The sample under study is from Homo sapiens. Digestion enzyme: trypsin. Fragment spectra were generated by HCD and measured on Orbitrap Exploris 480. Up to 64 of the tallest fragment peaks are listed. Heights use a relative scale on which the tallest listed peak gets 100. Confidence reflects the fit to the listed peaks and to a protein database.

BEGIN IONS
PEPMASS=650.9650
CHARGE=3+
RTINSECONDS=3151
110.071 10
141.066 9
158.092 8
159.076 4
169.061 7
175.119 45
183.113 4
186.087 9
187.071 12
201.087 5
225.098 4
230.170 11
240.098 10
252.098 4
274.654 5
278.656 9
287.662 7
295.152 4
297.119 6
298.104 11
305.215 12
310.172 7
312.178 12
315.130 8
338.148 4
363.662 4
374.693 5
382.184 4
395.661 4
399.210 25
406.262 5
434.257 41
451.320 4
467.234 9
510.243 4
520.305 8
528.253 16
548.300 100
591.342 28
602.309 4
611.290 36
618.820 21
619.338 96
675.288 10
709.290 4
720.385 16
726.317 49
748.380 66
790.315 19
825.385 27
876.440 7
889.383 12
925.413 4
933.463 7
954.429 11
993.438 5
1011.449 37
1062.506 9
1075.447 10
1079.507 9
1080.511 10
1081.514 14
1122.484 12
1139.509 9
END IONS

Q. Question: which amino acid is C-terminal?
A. Arginine (R).

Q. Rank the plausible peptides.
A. (tmtpro)-ENAEQGEVDM(ox)ESHR (99%)

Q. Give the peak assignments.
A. 175.119 = y1, 312.178 = y2, 399.210 = y3, 528.253 = y4, 675.288 = y5, 338.148 = y5²⁺, 790.315 = y6, 395.661 = y6²⁺, 889.383 = y7, 1075.447 = y9, 434.257 = b1, 548.300 = b2, 619.338 = b3, 748.380 = b4, 876.440 = b5, 933.463 = b6, 1062.506 = b7, 158.092 = y1-NH3, 295.152 = y2-NH3, 382.184 = y3-NH3, 510.243 = y4-H2O, 611.290 = y5-CH4SO, 726.317 = y6-CH4SO, 363.662 = y6-CH4SO²⁺, 825.385 = y7-CH4SO, 954.429 = y8-CH4SO, 1011.449 = y9-CH4SO, 1139.509 = y10-CH4SO, 602.309 = b3-NH3, 406.262 = a1, 520.305 = a2, 591.342 = a3, 720.385 = a4, 159.076 = int GE-CO, 169.061 = int GE-H2O, 186.087 = int NA, 187.071 = int GE, 201.087 = int AE, 225.098 = int SH, 297.119 = int NAE-H2O, 315.130 = int NAE, 110.071 = imm(H), 305.215 = intact tag

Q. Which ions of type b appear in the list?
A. b1, b2, b3, b4, b5, b6 and b7.

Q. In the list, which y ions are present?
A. y1, y2, y3, y4, y5, y6, y7 and y9.